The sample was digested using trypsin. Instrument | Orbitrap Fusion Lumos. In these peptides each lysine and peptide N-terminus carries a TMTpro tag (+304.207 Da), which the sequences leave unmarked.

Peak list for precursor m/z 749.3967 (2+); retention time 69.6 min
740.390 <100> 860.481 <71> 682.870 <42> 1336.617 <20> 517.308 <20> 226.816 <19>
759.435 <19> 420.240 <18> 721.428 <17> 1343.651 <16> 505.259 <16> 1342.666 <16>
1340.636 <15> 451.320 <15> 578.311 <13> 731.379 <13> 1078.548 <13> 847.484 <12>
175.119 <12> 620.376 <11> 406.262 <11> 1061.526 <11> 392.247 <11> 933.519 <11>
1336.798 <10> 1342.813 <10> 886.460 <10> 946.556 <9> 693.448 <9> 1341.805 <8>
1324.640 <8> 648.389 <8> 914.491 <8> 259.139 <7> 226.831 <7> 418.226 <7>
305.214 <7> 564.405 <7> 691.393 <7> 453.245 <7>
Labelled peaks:
* 175.119 = y1 +R
* 517.308 = y4 +QIT
* 759.435 = y6 +IE
* 860.481 = y7 +T
* 1078.548 = y8 +W[Dioxidation]
* 420.240 = b1 +D
* 259.139 = y2-NH3
* 1061.526 = y8-NH3
* 392.247 = a1
* 740.390 = precursor-H2O++
* 305.214 = cleaved tag
Candidates: {"DW[Dioxidation]TIEQITR": "good, 90%"}
Theoretical neutral mass: 1496.7796 Da | Error: -0.5 ppm | Matched intensity: 44% | Cleavages seen: 5 of 8 | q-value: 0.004 | Stretches of unproven order: I4-E5, Q6-T8